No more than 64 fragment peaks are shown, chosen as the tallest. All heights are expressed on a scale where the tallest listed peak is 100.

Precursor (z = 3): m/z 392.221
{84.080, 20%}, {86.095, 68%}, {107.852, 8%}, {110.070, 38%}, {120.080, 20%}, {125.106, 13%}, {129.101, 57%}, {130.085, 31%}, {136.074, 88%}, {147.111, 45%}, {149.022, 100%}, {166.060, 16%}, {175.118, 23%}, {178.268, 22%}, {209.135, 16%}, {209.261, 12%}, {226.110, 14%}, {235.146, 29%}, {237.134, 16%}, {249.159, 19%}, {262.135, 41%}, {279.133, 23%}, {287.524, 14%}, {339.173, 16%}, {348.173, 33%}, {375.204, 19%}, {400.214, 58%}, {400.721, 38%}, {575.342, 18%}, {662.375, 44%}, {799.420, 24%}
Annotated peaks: y1 +K 147.11; y2 +D 262.14; y5 +SII 575.34; y6 +S 662.38; y7 +H 799.42; y7²⁺ 400.21; b7²⁺ 400.72; y1-H2O 129.10; y1-NH3 130.09; a2 249.16; int. VH 237.13; imm(K-NH3) 84.08; imm(L/I) 86.10; imm(H) 110.07; imm(Y) 136.07
Assignment: LYVHSSIIDK
Assignment confidence: 0.99
Could also be: -
Modified residues: none
Bond coverage: 6 of 9
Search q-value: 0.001

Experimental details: Protein cleavage by trypsin. Peptide fragmentation: HCD.